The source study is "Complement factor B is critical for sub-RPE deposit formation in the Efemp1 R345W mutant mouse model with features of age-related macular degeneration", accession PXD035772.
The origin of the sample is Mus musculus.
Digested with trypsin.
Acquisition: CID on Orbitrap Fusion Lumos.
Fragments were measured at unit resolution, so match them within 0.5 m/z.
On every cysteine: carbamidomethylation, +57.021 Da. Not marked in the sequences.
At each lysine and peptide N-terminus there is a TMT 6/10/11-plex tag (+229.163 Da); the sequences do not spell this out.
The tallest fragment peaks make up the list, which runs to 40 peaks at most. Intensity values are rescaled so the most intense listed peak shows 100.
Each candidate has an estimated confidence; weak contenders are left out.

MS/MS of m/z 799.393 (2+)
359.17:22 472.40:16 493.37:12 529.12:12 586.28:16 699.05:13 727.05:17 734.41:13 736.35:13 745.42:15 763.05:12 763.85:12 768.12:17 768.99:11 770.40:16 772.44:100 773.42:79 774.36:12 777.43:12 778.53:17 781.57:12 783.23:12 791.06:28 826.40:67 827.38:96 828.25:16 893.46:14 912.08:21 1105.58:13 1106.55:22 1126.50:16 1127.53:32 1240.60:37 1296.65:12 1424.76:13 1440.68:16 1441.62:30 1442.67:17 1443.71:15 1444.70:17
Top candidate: EIGQDGFEW(kyn)QR [very likely, 85%]
Modified residues: oxidation to kynurenine on W9
Formula: C67[13C]4H105N18[15N]O23
Theoretical neutral mass: 1596.7735 Da
Measured neutral mass: 1596.771 Da
Residues the ladder does not order: G3-D5, G6-E8, W9-R11
Explained peaks: y3 493.37; y6 826.40; y9 1126.50; b1 359.17; b2 472.40; b5 772.44; b8 1105.58